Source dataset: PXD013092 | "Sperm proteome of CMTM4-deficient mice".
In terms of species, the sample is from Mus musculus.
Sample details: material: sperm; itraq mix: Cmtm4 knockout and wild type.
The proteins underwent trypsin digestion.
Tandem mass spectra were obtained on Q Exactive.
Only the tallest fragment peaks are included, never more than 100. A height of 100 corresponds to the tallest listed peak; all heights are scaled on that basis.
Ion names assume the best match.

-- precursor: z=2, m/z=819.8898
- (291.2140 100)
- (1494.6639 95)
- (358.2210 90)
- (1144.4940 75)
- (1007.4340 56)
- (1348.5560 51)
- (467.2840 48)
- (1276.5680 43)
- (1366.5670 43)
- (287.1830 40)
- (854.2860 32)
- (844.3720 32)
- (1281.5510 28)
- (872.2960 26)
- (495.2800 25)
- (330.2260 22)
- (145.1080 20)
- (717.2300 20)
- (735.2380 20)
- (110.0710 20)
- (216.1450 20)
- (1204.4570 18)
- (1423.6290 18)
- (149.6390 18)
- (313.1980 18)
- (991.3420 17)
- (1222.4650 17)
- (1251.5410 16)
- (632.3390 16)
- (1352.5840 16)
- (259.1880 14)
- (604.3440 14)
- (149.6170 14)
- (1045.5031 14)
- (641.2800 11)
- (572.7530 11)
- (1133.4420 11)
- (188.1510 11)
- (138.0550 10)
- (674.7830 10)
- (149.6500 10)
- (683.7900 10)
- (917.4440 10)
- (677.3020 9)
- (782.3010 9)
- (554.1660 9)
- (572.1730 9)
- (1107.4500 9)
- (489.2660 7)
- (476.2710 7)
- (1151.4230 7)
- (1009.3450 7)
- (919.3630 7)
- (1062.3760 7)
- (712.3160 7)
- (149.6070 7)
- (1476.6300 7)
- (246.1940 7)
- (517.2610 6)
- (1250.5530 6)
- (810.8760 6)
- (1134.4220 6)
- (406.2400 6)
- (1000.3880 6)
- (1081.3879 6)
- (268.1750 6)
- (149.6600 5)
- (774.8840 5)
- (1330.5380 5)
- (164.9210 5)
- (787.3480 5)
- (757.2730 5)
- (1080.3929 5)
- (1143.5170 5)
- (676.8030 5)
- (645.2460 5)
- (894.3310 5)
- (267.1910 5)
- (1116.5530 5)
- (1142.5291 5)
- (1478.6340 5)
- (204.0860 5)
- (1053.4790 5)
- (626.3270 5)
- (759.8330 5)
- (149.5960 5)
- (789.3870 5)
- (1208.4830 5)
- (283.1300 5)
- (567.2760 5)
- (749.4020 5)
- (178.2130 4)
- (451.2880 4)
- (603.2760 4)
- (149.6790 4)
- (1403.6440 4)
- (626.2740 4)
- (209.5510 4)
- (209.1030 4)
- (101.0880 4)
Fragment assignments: 291.21 y1 +K[iTRAQ4plex]; 787.35 y5; 844.37 y6 +G; 1007.43 y7 +Y; 1144.49 y8 +H; 572.75 y8++; 1281.55 y9 +H; 641.28 y9++; 1352.58 y10 +A; 676.80 y10++; 1423.63 y11 +A; 712.32 y11++; 216.15 b1 +[iTRAQ4plex]-A; 287.18 b2 +A; 358.22 b3 +A; 495.28 b4 +H; 632.34 b5 +H; 1348.56 b11; 674.78 b11++; 517.26 b9-H2O++; 1330.54 b11-H2O; 188.15 a1; 259.19 a2; 330.23 a3; 467.28 a4; 604.34 a5; 810.88 precursor-H2O++; 209.10 AH internal; 110.07 imm. H; 145.11 intact tag
Candidates:
- [iTRAQ4plex]-AAAHHYGAQC[Carbamidomethyl]DK[iTRAQ4plex] plus a sodium ion in place of a proton (+21.982 Da), site not determined: 90%
Protein match: NADH dehydrogenase [ubiquinone] 1 alpha subcomplex subunit 8 (Ndufa8, Q9DCJ5)
Species: Mus musculus